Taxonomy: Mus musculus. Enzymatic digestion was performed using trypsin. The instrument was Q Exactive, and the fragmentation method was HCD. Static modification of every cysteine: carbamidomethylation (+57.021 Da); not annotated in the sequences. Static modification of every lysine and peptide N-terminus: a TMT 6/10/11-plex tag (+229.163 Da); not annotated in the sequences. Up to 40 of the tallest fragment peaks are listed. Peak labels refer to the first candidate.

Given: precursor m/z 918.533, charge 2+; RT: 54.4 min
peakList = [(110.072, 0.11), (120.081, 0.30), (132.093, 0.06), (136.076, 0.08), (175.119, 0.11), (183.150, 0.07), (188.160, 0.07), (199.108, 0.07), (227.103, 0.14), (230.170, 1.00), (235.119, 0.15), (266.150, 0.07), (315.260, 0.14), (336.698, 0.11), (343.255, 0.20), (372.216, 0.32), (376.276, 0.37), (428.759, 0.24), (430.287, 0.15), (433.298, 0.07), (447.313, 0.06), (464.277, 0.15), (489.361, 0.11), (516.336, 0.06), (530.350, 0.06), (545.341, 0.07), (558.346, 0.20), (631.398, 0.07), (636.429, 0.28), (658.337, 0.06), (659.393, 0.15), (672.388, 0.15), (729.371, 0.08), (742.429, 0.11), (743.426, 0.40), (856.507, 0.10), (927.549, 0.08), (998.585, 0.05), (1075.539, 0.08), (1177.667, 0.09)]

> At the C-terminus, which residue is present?
K (lysine).

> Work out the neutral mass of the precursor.
It comes to 1835.051 Da, via (m/z − 1.00728) × 2.

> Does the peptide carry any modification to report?
No modification to report.

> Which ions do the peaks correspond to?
{"120.081": "imm(F)", "230.170": "tag ion", "315.260": "a_1", "343.255": "b_1", "376.276": "y_1", "430.287": "b_2", "489.361": "y_2", "530.350": "a_3", "558.346": "b_3", "631.398": "a_4", "636.429": "y_3", "659.393": "b_4", "1177.667": "y_8"}

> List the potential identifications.
LSQTPESLDFLK
Estimated confidence: confident

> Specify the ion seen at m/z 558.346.
Peak at m/z 558.346, assigned b_3: the first 3 residues (LSQ), charge 1+.

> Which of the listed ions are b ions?
b1, b2, b3 and b4.